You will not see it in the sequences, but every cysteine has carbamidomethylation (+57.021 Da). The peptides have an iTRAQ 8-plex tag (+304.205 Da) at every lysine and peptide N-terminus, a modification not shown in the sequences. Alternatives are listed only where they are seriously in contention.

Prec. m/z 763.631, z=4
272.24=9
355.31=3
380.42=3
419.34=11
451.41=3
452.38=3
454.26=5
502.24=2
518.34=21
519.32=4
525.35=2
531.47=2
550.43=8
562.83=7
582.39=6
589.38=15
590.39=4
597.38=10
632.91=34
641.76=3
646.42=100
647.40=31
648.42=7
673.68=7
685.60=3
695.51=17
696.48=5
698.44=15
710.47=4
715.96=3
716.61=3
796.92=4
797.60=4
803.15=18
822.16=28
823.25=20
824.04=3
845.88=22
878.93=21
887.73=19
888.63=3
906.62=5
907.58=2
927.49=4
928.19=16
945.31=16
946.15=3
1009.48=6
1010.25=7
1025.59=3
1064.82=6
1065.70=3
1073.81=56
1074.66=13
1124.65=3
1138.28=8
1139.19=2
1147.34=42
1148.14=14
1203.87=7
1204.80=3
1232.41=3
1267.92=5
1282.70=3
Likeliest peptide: LLESLQEN(deam)HFQEDEQFLGAVM(ox)PR
Chance of being right: 80%
Other possibilities: LLESLQ(deam)ENHFQEDEQFLGAVM(ox)PR (5%)
Neutral mass: 3050.495 Da
Assignments (top candidate): y2+ = 272.24; y3+ = 419.34; y4+ = 518.34; y5+ = 589.38; y6+ = 646.42; y7++ = 380.42; y8+ = 906.62; y10++ = 582.39; b2+ = 531.47; b9++ = 685.60; b12++ = 887.73; b13++ = 945.31; b14++ = 1009.48; b15++ = 1073.81; b16++ = 1147.34; b17++ = 1203.87; b19++ = 1267.92; y12-H2O++ = 695.51; b16-H2O++ = 1138.28; y4+ 13C = 519.32; y5+ 13C = 590.39; y6+ 13C = 647.40; y8+ 13C = 907.58

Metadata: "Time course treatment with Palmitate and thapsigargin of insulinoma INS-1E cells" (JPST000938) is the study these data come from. Organism(s): Rattus rattus. The sample: material: INS-1E insulinoma cells; strain: INS-1E. Proteins were cut into peptides with trypsin. Fragment spectra were generated by CID and measured on LTQ Orbitrap Velos. MS2 resolution: low (0.5 m/z tolerance).